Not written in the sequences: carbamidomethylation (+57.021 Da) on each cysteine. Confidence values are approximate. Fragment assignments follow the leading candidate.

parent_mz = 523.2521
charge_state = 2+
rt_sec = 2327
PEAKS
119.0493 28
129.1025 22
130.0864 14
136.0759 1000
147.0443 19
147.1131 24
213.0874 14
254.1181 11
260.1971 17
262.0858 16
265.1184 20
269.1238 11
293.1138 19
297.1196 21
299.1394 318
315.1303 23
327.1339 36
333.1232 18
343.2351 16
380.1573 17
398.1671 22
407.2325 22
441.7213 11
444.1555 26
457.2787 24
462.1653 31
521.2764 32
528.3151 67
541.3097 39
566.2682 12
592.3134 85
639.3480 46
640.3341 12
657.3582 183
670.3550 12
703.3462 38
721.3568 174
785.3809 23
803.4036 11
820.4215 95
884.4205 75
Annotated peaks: immonium Y = 136.0759 | PD internal = 213.0874 | y8(2+) = 441.7213 | y5 = 541.3097 | y6 = 670.3550 | y7 = 785.3809
Best candidate: YPDEPPTAR (almost certain, 98%)
Molecular formula: C46H68N12O16
Intensity explained: 41%
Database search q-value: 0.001
Protein match: UBC core domain-containing protein (101743376, A0A8R1WNF7)
Protein positions: 74-82
Protein's organism: Bombyx mori
Stretches of unproven order: P5-R9
Likely interfering peptide: YYEANM[+15.9949]IK (2+, m/z 524.24): y1 = 147.1131 | y2 = 260.1971 | b2 = 327.1339 | y3 = 407.2325 | y4 = 521.2764 | y5 = 592.3134 | y6 = 721.3568 | y7 = 884.4205

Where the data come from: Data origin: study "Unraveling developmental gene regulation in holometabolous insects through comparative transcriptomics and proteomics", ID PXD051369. Organism(s): Bombyx mori. Conditions of this sample: material: whole animal; time: egg, freshly laid (white); stage: egg. Proteolytic enzyme: trypsin. Instrument = Orbitrap Exploris 480; fragmentation = HCD.